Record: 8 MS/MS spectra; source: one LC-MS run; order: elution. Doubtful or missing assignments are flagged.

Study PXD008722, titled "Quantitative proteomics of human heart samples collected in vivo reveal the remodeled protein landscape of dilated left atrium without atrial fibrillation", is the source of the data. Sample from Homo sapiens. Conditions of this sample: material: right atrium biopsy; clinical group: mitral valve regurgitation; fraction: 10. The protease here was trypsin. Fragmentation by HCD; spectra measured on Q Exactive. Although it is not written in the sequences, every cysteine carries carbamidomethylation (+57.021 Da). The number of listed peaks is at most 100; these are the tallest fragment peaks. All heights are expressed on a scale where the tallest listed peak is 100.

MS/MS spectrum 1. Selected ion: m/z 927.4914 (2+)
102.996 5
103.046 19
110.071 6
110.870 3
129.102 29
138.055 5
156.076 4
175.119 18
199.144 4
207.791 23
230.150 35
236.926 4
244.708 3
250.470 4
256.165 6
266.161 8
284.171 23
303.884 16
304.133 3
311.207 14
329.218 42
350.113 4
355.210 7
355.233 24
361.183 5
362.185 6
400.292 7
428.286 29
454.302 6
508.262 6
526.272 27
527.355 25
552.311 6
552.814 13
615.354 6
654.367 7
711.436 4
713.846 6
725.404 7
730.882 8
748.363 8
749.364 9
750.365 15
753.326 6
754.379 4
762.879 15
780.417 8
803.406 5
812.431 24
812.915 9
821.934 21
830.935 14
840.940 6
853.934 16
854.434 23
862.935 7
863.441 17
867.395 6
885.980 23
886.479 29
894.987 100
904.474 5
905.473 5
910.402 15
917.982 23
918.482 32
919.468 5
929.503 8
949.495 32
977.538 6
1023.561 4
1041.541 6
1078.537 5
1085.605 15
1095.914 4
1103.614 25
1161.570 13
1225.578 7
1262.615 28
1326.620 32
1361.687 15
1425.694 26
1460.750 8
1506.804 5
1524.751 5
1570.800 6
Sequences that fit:
1. TKVVVTM[Oxidation]EHSAKGNAHK with an M+1 precursor: very strong, 99%
Peak labels: 284.171 is y2 +HK, 355.210 is y3 +A, 526.272 is y5 +GN, 654.367 is y6 +K, 725.404 is y7 +A, 812.431 is y8 +S, 949.495 is y9 +H, 1078.537 is y10 +E, 1225.578 is y11 +M[Oxidation], 1326.620 is y12 +T, 1425.694 is y13 +V, 1524.751 is y14 +V, 762.879 is y14++, 230.150 is b2 +TK, 329.218 is b3 +V, 428.286 is b4 +V, 527.355 is b5 +V, 904.474 is b8 +TM[Oxidation]E, 1041.541 is b9 +H, 853.934 is b16++, 129.102 is y1-H2O, 266.161 is y2-H2O, 1161.570 is y11-CH4SO, 1262.615 is y12-CH4SO, 1361.687 is y13-CH4SO, 1460.750 is y14-CH4SO, 730.882 is y14-CH4SO++, 803.406 is y15-H2O++, 311.207 is b3-H2O, 711.436 is b7-CH4SO, 977.538 is b9-CH4SO, 400.292 is a4, 894.987 is precursor-CH4SO++, 917.982 is precursor-H2O++, 918.482 is precursor-NH3++, 199.144 is internal VV, 110.071 is immonium H, 854.434 is b16++ isotope, 905.473 is b8 isotope

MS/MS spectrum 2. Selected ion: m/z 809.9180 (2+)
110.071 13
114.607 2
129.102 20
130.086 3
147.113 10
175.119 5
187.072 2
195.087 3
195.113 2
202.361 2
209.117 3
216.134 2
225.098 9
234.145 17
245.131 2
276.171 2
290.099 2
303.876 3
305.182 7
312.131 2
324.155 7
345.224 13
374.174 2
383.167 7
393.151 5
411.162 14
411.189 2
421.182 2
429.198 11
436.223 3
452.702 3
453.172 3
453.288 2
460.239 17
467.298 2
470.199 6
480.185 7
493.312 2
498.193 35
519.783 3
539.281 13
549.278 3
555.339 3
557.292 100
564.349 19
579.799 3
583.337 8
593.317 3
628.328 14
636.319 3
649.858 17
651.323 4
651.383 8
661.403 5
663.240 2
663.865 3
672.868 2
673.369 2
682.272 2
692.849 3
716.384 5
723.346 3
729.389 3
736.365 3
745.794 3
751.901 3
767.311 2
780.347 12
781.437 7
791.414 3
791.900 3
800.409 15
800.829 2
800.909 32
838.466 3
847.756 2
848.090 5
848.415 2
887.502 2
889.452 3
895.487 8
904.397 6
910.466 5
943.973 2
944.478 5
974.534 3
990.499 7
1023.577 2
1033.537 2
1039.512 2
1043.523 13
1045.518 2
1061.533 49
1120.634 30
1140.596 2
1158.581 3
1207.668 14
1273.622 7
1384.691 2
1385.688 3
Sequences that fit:
1. DASHSPKGPLAPPESK with an M+1 precursor: very strong, 99%
Peak labels: 147.113 is y1 +K, 234.145 is y2 +S, 460.239 is y4 +PE, 557.292 is y5 +P, 628.328 is y6 +A, 838.466 is y8 +PL, 895.487 is y9 +G, 1023.577 is y10 +K, 1120.634 is y11 +P, 1207.668 is y12 +S, 672.868 is y13++ +H, 716.384 is y14++ +S, 751.901 is y15++ +A, 187.072 is b2 +DA, 411.162 is b4 +SH, 498.193 is b5 +S, 723.346 is b7 +PK, 990.499 is b10 +GPL, 1061.533 is b11 +A, 1158.581 is b12 +P, 579.799 is b12++, 1384.691 is b14 +PE, 692.849 is b14++, 736.365 is b15++ +S, 129.102 is y1-H2O, 130.086 is y1-NH3, 216.134 is y2-H2O, 539.281 is y5-H2O, 663.865 is y13-H2O++, 393.151 is b4-H2O, 480.185 is b5-H2O, 1043.523 is b11-H2O, 383.167 is a4, 470.199 is a5, 1033.537 is a11, 800.409 is precursor-H2O++, 800.909 is precursor-NH3++, 195.113 is internal PP, 225.098 is internal SH, 312.131 is internal SHS, 324.155 is internal PPE, 411.189 is internal PPES, 493.312 is internal PKGPL, 564.349 is internal PKGPLA, 110.071 is immonium H, 673.369 is y13++ isotope, 1385.688 is b14 isotope

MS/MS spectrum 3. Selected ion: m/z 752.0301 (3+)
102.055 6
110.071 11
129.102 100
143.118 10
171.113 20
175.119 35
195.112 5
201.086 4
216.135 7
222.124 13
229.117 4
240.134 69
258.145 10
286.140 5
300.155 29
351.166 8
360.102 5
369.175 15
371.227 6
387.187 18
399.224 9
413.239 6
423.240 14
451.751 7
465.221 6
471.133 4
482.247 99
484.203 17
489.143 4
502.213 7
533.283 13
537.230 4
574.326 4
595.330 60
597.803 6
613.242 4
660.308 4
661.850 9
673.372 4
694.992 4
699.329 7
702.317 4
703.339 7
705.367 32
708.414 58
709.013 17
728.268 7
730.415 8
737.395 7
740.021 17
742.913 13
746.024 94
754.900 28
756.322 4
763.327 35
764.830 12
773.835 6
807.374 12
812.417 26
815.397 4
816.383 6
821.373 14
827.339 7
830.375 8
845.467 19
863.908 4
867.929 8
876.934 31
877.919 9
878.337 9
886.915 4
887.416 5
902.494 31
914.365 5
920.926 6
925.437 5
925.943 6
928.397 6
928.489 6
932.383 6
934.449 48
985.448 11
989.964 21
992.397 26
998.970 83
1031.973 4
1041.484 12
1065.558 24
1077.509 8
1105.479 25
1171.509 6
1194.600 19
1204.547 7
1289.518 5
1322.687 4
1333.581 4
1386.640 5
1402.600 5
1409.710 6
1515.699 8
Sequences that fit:
1. EKEDEDVSKEYGHLLP[Oxidation]GHR: moderate, 70%
2. other: very weak, 30%
Peak labels: 175.119 is y1 +R, 482.247 is y4 +P[Oxidation]GH, 595.330 is y5 +L, 708.414 is y6 +L, 845.467 is y7 +H, 423.240 is y7++, 902.494 is y8 +G, 451.751 is y8++, 1065.558 is y9 +Y, 533.283 is y9++, 1194.600 is y10 +E, 597.803 is y10++, 1322.687 is y11 +K, 661.850 is y11++, 705.367 is y12++ +S, 754.900 is y13++ +V, 812.417 is y14++ +D, 876.934 is y15++ +E, 934.449 is y16++ +D, 998.970 is y17++ +E, 709.013 is y18+++ +K, 258.145 is b2 +EK, 387.187 is b3 +E, 502.213 is b4 +D, 932.383 is b8, 773.835 is b13++, 830.375 is b14++ +L, 886.915 is b15++ +L, 465.221 is y4-NH3, 867.929 is y15-H2O++, 925.437 is y16-H2O++, 925.943 is y16-NH3++, 989.964 is y17-H2O++, 240.134 is b2-H2O, 369.175 is b3-H2O, 484.203 is b4-H2O, 613.242 is b5-H2O, 728.268 is b6-H2O, 827.339 is b7-H2O, 914.365 is b8-H2O, 1171.509 is b10-H2O, 764.830 is b13-H2O++, 821.373 is b14-H2O++, 877.919 is b15-H2O++, 1031.973 is b18-NH3++, 102.055 is a1, 746.024 is precursor-H2O+++, 216.135 is internal SK, 360.102 is internal DED, 489.143 is internal EDED, 110.071 is immonium H, 887.416 is b15++ isotope

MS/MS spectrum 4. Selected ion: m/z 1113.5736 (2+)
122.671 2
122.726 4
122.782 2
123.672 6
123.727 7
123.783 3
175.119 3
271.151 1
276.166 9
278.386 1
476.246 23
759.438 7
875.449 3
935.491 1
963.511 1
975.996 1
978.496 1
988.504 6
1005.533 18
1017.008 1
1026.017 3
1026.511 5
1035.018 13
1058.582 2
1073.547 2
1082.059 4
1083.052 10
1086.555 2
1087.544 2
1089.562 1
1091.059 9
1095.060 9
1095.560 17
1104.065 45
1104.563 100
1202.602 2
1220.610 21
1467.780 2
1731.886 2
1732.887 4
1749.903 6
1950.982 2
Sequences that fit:
1. RNHQRVVDSLQTSLDAETR with an M+1 precursor: strong, 90%
Peak labels: 175.119 is y1 +R, 276.166 is y2 +T, 476.246 is y4 +AE, 1220.610 is y11, 1035.018 is y18++, 271.151 is b2 +RN, 1005.533 is b8, 1749.903 is b15, 875.449 is b15++, 1026.017 is b18++ +AET, 1202.602 is y11-H2O, 1026.511 is y18-NH3++, 988.504 is b8-NH3, 1731.886 is b15-H2O, 1017.008 is b18-H2O++, 1104.065 is precursor-H2O++, 1104.563 is precursor-NH3++, 1732.887 is b15-H2O isotope

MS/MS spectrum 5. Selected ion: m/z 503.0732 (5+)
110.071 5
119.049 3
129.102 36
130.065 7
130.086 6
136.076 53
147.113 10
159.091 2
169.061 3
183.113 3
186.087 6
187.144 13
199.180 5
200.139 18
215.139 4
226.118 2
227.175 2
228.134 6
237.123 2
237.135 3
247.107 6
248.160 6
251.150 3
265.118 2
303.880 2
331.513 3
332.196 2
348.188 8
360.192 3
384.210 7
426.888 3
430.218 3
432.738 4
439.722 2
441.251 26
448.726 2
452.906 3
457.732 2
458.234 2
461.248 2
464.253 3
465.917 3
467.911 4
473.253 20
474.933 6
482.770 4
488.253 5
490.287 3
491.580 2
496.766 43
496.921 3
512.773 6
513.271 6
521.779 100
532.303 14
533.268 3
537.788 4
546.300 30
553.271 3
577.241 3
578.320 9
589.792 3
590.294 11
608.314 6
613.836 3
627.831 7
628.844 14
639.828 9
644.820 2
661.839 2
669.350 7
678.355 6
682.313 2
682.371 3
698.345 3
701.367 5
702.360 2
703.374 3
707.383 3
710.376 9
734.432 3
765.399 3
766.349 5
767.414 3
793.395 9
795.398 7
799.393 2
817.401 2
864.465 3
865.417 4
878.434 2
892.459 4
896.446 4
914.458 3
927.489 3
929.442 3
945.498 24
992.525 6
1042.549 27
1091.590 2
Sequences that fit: none found

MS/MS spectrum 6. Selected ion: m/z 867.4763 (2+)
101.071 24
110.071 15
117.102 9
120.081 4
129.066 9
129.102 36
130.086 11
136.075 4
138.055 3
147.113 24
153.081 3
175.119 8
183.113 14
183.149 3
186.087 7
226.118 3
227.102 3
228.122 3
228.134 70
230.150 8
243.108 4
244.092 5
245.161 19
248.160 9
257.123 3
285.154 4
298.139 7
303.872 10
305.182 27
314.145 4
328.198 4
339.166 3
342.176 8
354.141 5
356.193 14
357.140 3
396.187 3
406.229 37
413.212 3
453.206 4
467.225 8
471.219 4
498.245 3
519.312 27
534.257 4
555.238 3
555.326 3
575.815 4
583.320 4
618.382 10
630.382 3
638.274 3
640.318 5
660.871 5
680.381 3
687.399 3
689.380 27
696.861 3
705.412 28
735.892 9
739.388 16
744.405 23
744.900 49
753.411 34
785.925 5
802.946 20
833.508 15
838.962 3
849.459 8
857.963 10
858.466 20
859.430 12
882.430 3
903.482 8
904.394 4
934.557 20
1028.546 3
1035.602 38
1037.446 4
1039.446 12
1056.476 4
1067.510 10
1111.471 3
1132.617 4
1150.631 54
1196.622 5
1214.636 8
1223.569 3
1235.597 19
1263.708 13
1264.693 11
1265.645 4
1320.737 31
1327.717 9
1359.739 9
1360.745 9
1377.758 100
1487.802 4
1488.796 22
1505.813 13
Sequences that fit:
1. GAVQGGLDTTKSVLTGTK with an M+1 precursor: very strong, 99%
Peak labels: 147.113 is y1 +K, 248.160 is y2 +T, 305.182 is y3 +G, 406.229 is y4 +T, 519.312 is y5 +L, 618.382 is y6 +V, 705.412 is y7 +S, 833.508 is y8 +K, 934.557 is y9 +T, 1035.602 is y10 +T, 1150.631 is y11 +D, 575.815 is y11++, 1263.708 is y12 +L, 1320.737 is y13 +G, 660.871 is y13++, 1377.758 is y14 +G, 689.380 is y14++, 1505.813 is y15 +Q, 753.411 is y15++, 802.946 is y16++ +V, 129.066 is b2 +GA, 228.134 is b3 +V, 356.193 is b4 +Q, 413.212 is b5 +G, 583.320 is b7 +GL, 1214.636 is b13, 1327.717 is b14 +L, 129.102 is y1-H2O, 130.086 is y1-NH3, 230.150 is y2-H2O, 687.399 is y7-H2O, 1132.617 is y11-H2O, 1359.739 is y14-H2O, 680.381 is y14-H2O++, 1487.802 is y15-H2O, 1488.796 is y15-NH3, 744.405 is y15-H2O++, 744.900 is y15-NH3++, 339.166 is b4-NH3, 396.187 is b5-NH3, 453.206 is b6-NH3, 882.430 is b10-H2O, 1196.622 is b13-H2O, 101.071 is a2, 328.198 is a4, 555.326 is a7, 857.963 is precursor-H2O++, 858.466 is precursor-NH3++, 186.087 is internal QG, 243.108 is internal QGG, 285.154 is internal VQG, 342.176 is internal VQGG, 1360.745 is y14-H2O isotope

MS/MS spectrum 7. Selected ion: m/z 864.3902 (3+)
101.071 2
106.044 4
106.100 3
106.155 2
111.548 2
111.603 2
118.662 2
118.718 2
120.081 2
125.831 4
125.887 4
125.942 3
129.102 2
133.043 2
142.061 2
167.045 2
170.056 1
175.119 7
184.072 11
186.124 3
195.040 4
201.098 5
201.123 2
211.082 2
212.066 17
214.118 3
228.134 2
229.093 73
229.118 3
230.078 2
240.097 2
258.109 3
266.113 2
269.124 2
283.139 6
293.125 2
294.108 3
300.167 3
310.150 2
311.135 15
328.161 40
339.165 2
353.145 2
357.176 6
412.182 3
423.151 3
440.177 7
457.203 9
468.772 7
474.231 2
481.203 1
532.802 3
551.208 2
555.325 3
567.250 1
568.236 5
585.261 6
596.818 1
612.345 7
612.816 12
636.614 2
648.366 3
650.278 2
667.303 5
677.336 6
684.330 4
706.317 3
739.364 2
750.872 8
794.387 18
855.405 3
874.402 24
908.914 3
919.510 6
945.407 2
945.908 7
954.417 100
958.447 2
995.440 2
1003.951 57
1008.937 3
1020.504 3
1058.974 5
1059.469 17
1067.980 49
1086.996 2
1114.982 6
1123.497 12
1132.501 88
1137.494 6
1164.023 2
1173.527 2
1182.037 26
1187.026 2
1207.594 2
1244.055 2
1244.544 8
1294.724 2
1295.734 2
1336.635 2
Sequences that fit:
1. NNVEQVCCSFECQPARGPP[Oxidation]GLR: moderate, 70%
2. other: very weak, 30%
Peak labels: 175.119 is y1 +R, 555.325 is y5, 612.345 is y6 +G, 468.772 is y9++ +PAR, 532.802 is y10++ +Q, 612.816 is y11++ +C, 677.336 is y12++ +E, 750.872 is y13++ +F, 794.387 is y14++ +S, 874.402 is y15++ +C, 954.417 is y16++ +C, 1003.951 is y17++ +V, 1067.980 is y18++ +Q, 1132.501 is y19++ +E, 1182.037 is y20++ +V, 229.093 is b2 +NN, 328.161 is b3 +V, 457.203 is b4 +E, 585.261 is b5 +Q, 684.330 is b6 +V, 919.510 is y9-NH3, 1207.594 is y11-NH3, 1336.635 is y12-NH3, 945.407 is y16-H2O++, 945.908 is y16-NH3++, 995.440 is y17-NH3++, 1058.974 is y18-H2O++, 1059.469 is y18-NH3++, 1123.497 is y19-H2O++, 1173.527 is y20-NH3++, 211.082 is b2-H2O, 212.066 is b2-NH3, 310.150 is b3-H2O, 311.135 is b3-NH3, 440.177 is b4-NH3, 567.250 is b5-H2O, 568.236 is b5-NH3, 667.303 is b6-NH3, 201.098 is a2, 300.167 is a3, 186.124 is internal NV-CO, 201.123 is internal VE-CO, 214.118 is internal NV, 228.134 is internal QV, 229.118 is internal VE, 240.097 is internal EQ-H2O, 258.109 is internal EQ, 339.165 is internal VEQ-H2O, 357.176 is internal VEQ, 101.071 is immonium Q, 120.081 is immonium F, 133.043 is immonium C(cam)

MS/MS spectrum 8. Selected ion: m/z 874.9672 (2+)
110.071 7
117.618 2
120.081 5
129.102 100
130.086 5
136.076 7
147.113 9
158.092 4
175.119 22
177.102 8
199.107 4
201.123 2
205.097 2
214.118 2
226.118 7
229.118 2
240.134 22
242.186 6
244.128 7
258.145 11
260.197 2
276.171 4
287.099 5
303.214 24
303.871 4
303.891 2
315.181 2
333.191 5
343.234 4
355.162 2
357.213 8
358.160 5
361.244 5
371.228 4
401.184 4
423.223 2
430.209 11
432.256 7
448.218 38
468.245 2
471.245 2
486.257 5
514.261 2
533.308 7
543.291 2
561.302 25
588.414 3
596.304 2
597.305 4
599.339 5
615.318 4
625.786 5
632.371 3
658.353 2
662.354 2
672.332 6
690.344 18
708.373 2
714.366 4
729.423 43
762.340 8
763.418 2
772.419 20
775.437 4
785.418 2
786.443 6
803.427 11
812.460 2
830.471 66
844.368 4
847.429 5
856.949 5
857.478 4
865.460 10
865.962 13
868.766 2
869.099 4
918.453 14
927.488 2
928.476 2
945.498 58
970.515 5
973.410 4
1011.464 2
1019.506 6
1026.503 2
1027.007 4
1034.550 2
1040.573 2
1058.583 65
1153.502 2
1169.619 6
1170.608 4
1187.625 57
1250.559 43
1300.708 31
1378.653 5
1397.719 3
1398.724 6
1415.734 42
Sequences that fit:
1. GFKDLELDTPSIEKR with an M+1 precursor: very strong, 99%
Peak labels: 175.119 is y1 +R, 303.214 is y2 +K, 432.256 is y3 +E, 632.371 is y5 +SI, 729.423 is y6 +P, 830.471 is y7 +T, 945.498 is y8 +D, 1058.583 is y9 +L, 1187.625 is y10 +E, 1300.708 is y11 +L, 1415.734 is y12 +D, 708.373 is y12++, 772.419 is y13++ +K, 205.097 is b2 +GF, 333.191 is b3 +K, 448.218 is b4 +D, 561.302 is b5 +L, 690.344 is b6 +E, 803.427 is b7 +L, 918.453 is b8 +D, 1019.506 is b9 +T, 158.092 is y1-NH3, 812.460 is y7-H2O, 927.488 is y8-H2O, 928.476 is y8-NH3, 1040.573 is y9-H2O, 1169.619 is y10-H2O, 1170.608 is y10-NH3, 1397.719 is y12-H2O, 763.418 is y13-H2O++, 315.181 is b3-H2O, 430.209 is b4-H2O, 543.291 is b5-H2O, 672.332 is b6-H2O, 785.418 is b7-H2O, 177.102 is a2, 533.308 is a5, 662.354 is a6, 775.437 is a7, 865.460 is precursor-H2O++, 199.107 is internal TP, 201.123 is internal SI, 229.118 is internal DL, 240.134 is internal EK-H2O, 244.128 is internal KD, 258.145 is internal EK, 276.171 is internal FK, 357.213 is internal KDL, 358.160 is internal DLE, 371.228 is internal IEK, 471.245 is internal DLEL, 486.257 is internal KDLE, 120.081 is immonium F, 865.962 is precursor-H2O++ isotope, 1398.724 is y12-H2O isotope